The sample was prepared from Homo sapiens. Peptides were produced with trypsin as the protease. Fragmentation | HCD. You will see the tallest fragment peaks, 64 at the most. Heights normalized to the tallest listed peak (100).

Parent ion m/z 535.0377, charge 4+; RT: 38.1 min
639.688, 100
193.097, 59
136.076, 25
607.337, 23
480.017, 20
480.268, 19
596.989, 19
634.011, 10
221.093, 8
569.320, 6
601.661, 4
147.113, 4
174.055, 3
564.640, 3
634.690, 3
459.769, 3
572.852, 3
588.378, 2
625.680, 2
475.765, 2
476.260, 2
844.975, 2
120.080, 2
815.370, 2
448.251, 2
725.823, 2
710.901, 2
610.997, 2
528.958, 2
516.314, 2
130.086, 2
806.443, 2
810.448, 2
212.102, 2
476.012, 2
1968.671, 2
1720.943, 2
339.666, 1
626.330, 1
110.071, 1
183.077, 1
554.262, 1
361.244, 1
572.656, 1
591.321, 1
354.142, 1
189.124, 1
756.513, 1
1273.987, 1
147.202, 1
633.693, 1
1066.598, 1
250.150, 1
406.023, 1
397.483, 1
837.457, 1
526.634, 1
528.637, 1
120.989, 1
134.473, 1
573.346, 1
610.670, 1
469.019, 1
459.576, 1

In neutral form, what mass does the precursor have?
2136.122 Da [(m/z − 1.00728) × 4].

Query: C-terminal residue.
K, lysine.

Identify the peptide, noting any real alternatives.
GYPNERFELLTNFPRRK
Confidence: 99%

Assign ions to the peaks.
120.080 [immonium F], 130.086 [y1-NH3], 136.076 [immonium Y], 147.113 [y1], 193.097 [a2], 212.102 [int PN], 221.093 [b2], 459.769 [y7^2], 480.017 [y15^4], 480.268 [y15^4 iso1], 516.314 [y8^2], 569.320 [y13^3], 572.852 [y9^2], 607.337 [y14^3], 639.688 [y15^3], 710.901 [y11^2], 844.975 [y13-NH3^2]